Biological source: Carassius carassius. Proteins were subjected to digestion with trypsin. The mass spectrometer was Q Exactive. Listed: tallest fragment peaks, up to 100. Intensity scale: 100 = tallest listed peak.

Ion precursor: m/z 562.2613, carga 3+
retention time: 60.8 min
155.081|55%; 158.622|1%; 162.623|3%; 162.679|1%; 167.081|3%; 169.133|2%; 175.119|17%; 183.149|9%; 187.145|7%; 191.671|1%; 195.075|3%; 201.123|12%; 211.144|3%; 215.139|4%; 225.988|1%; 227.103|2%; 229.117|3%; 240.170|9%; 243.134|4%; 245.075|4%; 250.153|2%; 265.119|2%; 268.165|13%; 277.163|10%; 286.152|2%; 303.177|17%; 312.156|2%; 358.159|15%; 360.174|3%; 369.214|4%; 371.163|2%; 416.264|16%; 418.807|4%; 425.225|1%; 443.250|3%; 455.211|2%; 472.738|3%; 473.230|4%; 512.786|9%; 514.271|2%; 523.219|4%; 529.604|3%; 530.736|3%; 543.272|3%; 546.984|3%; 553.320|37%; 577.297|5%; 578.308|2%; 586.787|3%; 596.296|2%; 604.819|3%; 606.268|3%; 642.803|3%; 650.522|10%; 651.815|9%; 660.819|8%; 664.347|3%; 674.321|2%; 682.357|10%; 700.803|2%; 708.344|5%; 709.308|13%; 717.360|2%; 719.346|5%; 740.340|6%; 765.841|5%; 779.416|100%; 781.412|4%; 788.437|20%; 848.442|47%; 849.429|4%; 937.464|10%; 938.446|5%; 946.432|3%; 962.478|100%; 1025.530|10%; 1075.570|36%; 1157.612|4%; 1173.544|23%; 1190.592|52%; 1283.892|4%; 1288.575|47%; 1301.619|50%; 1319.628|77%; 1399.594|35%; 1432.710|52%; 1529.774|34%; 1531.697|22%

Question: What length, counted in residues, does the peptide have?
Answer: A total of 14 residues.

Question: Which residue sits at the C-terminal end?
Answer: It is arginine (R).

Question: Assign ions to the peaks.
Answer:
962.48  y8-H3PO4
779.42  y6
1319.63  y11-H3PO4
155.08  b2
1190.59  y10-H3PO4
1432.71  y12-H3PO4
848.44  y7-H3PO4
1288.58  y10
553.32  y4
1075.57  y9-H3PO4
1399.59  y11-H2O
1529.77  y13-H3PO4
1173.54  y9
303.18  y2
175.12  y1
416.26  y3
358.16  int LED
268.17  b3
709.31  y11++
201.12  int DI-CO
277.16  y4++
682.36  y5
240.17  a3
183.15  int PL-CO
765.84  y12++
245.08  int ED
215.14  int LE-CO
243.13  int LE
529.60  precursor-H3PO4+++
664.35  y5-H2O
530.74  y8++
642.80  b12-H3PO4++
229.12  int DI
211.14  int PL
700.80  y11-NH3++
286.15  y2-NH3
455.21  int PLED
250.15  b3-H2O
227.10  int PE

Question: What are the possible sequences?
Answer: GPLEDINS(+79.97)PEHIQR
Certainty: firm
Lower-ranked matches: none

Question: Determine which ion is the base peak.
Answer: You are looking at y8-H3PO4 at m/z 962.478, which corresponds to the last 8 residues (NSPEHIQR), charge 1+ after loss of phosphoric acid.

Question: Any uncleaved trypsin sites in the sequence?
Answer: No.

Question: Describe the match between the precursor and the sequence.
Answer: From the calculated m/z, 562.2612, an error of +0.2 ppm follows.

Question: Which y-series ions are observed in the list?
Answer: y1, y2, y3, y4, y5, y6, y8, y9, y10, y11 and y12.